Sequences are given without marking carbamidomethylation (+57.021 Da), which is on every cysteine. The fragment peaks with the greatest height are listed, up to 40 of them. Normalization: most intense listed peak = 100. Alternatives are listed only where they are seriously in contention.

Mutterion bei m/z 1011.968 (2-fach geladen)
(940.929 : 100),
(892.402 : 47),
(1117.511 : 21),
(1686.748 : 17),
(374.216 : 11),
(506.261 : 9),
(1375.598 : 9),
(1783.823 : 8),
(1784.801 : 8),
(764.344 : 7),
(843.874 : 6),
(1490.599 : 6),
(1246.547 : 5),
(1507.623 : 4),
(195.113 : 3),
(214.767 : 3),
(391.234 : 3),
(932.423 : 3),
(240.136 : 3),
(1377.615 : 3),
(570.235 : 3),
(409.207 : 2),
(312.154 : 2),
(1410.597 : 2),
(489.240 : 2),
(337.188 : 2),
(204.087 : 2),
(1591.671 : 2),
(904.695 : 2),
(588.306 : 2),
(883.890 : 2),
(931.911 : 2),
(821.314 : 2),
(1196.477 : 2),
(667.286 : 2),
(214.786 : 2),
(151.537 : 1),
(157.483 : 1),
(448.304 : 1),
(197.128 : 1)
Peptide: AAPPPVDEEPESSEVDAAGR (0.99)
Mods: none; Chemical formula: C84H131N23O35; Intensity explained: 85%; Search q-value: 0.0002; Source protein: Cytospin-B (SPECC1, Q5M775); Measured neutral mass: 2021.921 Da; Order not shown by the fragments: P5-V6, P10-E14, A17-R20
Explained peaks: int. PP 195.113, int. PV 197.128, b3 240.136, int. PVD 312.154, b4 337.188, y4 374.216, int. PPPV 391.234, int. PPVD 409.207, y5 489.240, int. PPPVD 506.261, y6 588.306, y16++ 843.874, y17-NH3++ 883.890, y17++ 892.402, y18-H2O++ 931.911, y18-NH3++ 932.423, y18++ 940.929, y11 1117.511, y12 1246.547, y13 1375.598, y14 1490.599, y16 1686.748, y17 1783.823

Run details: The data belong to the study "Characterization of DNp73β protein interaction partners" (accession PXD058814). Sample: Homo sapiens. Recorded for this sample: strain: Saos-2; material: cells; extract: co-immunoprecipitate. Cleaved with trypsin. Fragmentation by HCD; spectra measured on Q Exactive HF.